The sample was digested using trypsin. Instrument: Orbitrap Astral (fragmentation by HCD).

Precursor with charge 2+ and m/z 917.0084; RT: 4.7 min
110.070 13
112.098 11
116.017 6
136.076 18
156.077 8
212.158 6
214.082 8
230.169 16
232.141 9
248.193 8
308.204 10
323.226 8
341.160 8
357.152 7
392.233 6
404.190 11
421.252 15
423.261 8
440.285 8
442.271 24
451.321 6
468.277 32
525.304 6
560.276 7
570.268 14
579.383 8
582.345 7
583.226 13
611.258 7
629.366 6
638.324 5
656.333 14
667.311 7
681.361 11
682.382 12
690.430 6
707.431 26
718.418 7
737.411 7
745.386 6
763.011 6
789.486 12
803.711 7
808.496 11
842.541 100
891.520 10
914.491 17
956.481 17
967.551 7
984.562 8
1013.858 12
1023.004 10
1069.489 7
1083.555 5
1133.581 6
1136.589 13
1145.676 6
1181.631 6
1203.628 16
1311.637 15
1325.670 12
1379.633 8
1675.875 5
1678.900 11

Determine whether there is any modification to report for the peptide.
Yes, namely a TMTpro tag on the N-terminus and a TMTpro tag on K14.

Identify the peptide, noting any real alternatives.
[TMTpro]-YGYGPGGVAGAAGK[TMTpro] [very strong]

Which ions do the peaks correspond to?
- y1, 451.321
- y3, 579.383
- y5, 707.431
- y11, 1145.676
- b1, 468.277
- b2, 525.304
- b4, 745.386
- b7, 956.481
- b12, 1325.670
- a1, 440.285
- imm. Y, 136.076

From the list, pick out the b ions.
b1, b2, b4, b7 and b12.